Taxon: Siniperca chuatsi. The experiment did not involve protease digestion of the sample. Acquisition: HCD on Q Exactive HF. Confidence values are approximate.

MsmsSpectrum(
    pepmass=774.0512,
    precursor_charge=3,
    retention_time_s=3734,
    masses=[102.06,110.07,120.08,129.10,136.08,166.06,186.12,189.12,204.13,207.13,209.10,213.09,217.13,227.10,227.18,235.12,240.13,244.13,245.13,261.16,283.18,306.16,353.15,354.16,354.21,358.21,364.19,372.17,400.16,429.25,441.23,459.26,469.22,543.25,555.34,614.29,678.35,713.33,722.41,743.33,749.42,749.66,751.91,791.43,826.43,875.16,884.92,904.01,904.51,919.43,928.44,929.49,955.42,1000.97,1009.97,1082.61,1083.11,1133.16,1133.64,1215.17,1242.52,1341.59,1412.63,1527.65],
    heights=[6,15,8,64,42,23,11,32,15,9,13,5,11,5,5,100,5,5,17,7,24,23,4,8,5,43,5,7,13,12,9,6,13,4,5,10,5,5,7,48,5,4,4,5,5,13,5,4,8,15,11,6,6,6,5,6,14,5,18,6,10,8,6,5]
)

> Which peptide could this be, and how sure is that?
REEQAEPDGTEVADKISYLLG
Assignment confidence: 0.99
Competing matches: none in contention

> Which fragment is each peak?
E immonium at 102.06, Y immonium at 136.08, y(2) at 189.12, int. ISY at 364.19, b(6)++ at 372.17, b(4) at 543.25, b(5) at 614.29, b(6) at 743.33, b(16)++ at 884.92, b(17)-H2O++ at 919.43, b(17)++ at 928.44, b(8) at 955.42, b(18)-H2O++ at 1000.97, b(18)++ at 1009.97, b(11) at 1242.52, b(12) at 1341.59, b(13) at 1412.63, b(14) at 1527.65

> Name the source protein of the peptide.
Fast skeletal muscle myosin heavy chain isoform 2 (G0YU49), residues 371 to 391 (other genes whose proteins hold it: 5).

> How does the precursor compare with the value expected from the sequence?
Theoretical m/z 774.0483; mass error +3.8 ppm.

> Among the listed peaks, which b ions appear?
b4, b5, b6, b8, b11, b12, b13, b14, b16, b17 and b18.

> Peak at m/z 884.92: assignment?
Peak m/z 884.92 -> b(16)++: the first 16 residues (REEQAEPDGTEVADKI), charge 2+.